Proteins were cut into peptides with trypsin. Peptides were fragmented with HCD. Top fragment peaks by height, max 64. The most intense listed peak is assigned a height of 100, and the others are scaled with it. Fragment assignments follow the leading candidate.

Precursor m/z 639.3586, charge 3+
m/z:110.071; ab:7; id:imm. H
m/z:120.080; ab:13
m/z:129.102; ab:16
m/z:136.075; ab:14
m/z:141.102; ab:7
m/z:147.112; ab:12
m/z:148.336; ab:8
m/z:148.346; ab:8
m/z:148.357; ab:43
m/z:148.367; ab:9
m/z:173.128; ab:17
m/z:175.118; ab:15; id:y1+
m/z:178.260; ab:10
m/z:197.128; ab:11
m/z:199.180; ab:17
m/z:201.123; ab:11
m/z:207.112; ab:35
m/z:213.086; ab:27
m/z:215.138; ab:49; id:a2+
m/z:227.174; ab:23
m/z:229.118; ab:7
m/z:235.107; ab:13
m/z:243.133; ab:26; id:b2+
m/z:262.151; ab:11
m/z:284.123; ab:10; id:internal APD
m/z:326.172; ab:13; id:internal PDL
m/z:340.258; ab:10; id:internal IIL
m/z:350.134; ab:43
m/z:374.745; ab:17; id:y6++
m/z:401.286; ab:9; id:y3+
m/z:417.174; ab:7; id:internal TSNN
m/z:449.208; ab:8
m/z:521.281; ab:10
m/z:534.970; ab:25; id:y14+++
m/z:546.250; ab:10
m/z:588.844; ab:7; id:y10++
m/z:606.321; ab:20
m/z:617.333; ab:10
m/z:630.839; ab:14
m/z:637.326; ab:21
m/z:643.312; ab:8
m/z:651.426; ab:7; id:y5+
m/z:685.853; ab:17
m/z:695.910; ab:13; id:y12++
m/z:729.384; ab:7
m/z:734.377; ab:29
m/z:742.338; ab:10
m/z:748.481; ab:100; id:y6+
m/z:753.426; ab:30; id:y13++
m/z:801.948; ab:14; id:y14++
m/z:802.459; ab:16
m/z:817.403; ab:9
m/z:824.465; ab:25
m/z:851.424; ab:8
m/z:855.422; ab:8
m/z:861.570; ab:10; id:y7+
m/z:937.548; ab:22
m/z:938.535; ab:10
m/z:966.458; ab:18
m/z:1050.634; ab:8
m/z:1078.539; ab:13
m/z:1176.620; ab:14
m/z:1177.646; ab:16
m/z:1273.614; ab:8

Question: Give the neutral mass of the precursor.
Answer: With 1.00728 as the proton mass, (m/z − 1.00728) × 3 = 1915.054 Da.

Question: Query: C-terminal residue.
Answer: Arginine, symbol R.

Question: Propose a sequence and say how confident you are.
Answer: EIAPDLTSNNIPHIILR
Certainty: secure, 99%